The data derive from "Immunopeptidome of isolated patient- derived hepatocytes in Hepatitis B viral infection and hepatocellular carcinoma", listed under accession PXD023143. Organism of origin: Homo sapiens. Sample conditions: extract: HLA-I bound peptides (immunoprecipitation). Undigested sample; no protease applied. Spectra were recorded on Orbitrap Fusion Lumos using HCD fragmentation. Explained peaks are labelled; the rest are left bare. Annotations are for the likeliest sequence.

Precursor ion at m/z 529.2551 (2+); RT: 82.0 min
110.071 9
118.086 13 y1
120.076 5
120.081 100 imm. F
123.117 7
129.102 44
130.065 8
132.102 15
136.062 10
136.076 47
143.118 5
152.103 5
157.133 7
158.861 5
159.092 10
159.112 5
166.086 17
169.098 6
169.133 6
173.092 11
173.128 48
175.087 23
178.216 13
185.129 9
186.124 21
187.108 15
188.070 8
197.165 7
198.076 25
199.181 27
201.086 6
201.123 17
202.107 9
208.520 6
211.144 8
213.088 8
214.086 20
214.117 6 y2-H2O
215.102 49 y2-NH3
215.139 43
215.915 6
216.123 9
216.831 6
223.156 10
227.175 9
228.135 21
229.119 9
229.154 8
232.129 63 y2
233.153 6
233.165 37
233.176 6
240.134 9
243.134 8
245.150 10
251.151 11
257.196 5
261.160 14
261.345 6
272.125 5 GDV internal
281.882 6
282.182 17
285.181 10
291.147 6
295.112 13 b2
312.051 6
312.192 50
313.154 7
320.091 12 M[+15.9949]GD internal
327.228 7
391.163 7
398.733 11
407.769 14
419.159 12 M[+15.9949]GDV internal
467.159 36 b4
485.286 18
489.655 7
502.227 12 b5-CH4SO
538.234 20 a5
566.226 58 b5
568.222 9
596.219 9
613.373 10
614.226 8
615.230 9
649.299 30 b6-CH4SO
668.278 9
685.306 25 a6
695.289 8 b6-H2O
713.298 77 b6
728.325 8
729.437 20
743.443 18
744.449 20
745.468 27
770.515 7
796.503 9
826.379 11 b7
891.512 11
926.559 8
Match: FM[+15.9949]GDVFINV (confident)
Calculated mass: 1056.4950 Da | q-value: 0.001 | Protein match: Carboxylesterase 3 (CES3, Q6UWW8) | Species: Homo sapiens | Residues whose order the peaks leave open: F1-M2, G3-D4